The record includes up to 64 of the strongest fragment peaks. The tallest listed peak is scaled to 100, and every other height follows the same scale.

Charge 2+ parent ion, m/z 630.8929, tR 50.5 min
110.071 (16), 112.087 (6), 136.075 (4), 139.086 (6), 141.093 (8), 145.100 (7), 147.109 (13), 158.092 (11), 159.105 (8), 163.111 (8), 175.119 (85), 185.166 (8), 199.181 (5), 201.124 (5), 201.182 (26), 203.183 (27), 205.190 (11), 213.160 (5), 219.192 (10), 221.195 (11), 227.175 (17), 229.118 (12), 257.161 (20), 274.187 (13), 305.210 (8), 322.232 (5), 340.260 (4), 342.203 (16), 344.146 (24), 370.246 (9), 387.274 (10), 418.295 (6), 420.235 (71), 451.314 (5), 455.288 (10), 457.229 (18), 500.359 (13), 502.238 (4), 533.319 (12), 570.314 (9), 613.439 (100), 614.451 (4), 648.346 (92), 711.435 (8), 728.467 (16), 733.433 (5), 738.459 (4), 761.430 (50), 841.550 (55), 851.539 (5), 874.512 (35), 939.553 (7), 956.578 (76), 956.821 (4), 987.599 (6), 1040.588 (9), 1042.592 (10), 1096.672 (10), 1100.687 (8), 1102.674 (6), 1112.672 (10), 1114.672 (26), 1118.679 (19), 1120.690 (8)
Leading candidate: [+304.2054]-DIDILIVR
Confidence: very high, 99%
Could also be: none
PTMs: an iTRAQ 8-plex tag on the N-terminus
Formula: C50[13C]7H101N14[15N]O16
Calculated monoisotopic mass: 1259.7756 Da
Intensity explained: 62%
Protein match: Isocitrate dehydrogenase [NAD] subunit, mitochondrial (IDH3G, A0A452EX97)
Position in protein: 155-162
Measured neutral mass: 1259.771 Da
Order not fixed by the main ion series: none
Marked peaks: 112.087 imm(R-NH3), 158.092 y1-NH3, 175.119 y1, 185.166 internal IV-CO, 199.181 internal IL-CO, 201.124 internal ID-CO, 213.160 internal IV, 227.175 internal IL, 229.118 internal ID, 257.161 y2-NH3, 274.187 y2, 305.210 cleaved tag, 340.260 internal ILI, 342.203 internal IDI, 370.246 y3-NH3, 387.274 y3, 420.235 b1, 455.288 internal IDIL, 500.359 y4, 533.319 b2, 613.439 y5, 648.346 b3, 711.435 y6-NH3, 728.467 y6, 761.430 b4, 841.550 y7, 874.512 b5, 987.599 b6

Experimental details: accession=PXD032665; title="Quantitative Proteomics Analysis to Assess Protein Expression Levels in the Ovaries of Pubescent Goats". Source organism: Capra hircus. Recorded for this sample: strain: Anhui white goat; material: ovary; itraq mix: prepubertal and pubertal ovaries. The protein sample was treated with trypsin for digestion. The instrument was Q Exactive HF.